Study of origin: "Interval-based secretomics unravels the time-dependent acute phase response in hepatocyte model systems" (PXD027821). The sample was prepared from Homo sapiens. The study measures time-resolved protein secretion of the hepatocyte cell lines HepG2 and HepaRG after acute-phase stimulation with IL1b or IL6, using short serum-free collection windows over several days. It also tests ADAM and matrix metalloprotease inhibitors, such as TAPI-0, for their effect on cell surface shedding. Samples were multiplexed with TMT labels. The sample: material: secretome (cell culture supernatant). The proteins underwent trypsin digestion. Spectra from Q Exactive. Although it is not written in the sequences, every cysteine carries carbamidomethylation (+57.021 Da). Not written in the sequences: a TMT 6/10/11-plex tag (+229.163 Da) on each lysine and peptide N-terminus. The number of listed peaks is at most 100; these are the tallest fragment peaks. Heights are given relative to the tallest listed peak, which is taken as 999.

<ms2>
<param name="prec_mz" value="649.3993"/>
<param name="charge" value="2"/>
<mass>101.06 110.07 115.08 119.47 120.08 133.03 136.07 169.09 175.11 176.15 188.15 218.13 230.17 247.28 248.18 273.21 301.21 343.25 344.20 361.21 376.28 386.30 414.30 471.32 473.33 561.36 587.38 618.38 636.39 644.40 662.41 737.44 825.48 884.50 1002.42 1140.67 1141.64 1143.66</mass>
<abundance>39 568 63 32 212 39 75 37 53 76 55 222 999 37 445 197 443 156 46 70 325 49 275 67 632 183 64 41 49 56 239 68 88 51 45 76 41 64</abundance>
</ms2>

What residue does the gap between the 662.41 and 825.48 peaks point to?
Between the peaks lies a gap of 163.07, matching tyrosine (Y), for which the residue mass is 163.06.

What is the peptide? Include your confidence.
ALFTYPK (confidence 99%)

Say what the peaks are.
120.08  imm. F
230.17  intact tag
273.21  a(1)
301.21  b(1)
376.28  y(1)
386.30  a(2)
414.30  b(2)
473.33  y(2)
561.36  b(3)
618.38  y(3)-H2O
636.39  y(3)
644.40  b(4)-H2O
662.41  b(4)
737.44  y(4)
825.48  b(5)
884.50  y(5)

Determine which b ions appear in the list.
b1, b2, b3, b4 and b5.

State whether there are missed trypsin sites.
None.